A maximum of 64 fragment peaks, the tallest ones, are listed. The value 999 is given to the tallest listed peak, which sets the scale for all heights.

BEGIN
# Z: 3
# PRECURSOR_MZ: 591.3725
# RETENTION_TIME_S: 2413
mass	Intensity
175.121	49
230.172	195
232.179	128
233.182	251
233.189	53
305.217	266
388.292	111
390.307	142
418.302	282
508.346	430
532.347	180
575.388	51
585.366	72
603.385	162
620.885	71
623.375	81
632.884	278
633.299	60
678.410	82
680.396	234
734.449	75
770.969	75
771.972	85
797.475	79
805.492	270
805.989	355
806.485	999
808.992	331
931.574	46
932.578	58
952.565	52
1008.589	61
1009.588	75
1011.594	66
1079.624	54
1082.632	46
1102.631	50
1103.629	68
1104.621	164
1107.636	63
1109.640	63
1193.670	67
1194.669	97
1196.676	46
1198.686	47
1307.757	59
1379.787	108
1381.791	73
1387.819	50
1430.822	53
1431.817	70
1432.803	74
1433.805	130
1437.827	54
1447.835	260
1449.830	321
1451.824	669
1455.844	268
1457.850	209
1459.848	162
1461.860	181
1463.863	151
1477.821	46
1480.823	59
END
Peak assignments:
- intact tag, 305.22
- a1, 390.31
- b1, 418.30
- y2, 508.35
- b2, 532.35
- a3, 575.39
- y6^2, 585.37
- b3, 603.39
- y7^2, 620.89
- y3, 623.38
- b7^2, 632.88
- y4, 680.40
Call: (tmtpro)-LNAGK(tmtpro)GDGK(tmtpro)
Chance of being right: 99%
Close rivals: none in contention
PTMs: a TMTpro tag on the N-terminus, a TMTpro tag on K5 and a TMTpro tag on K9 | Molecular formula: C59[13C]21H137N15[15N]6O22 | Precursor mass error: +10.3 ppm | Share of listed intensity explained: 24% | Protein: Signal-induced proliferation-associated 1-like protein 1 (Sipa1l1, Q8C0T5) | Protein positions: 1093-1101 | Taxon: Mus musculus | Observed mass: 1771.096 Da | Order not shown by the fragments: G4-K5, G8-K9

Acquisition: The sample was prepared from Mus musculus. Sample conditions: run type: fraction series; material: neocortex; fraction: basic pH fraction 20. Cleaved with trypsin. Instrument = Orbitrap Exploris 480; fragmentation = HCD.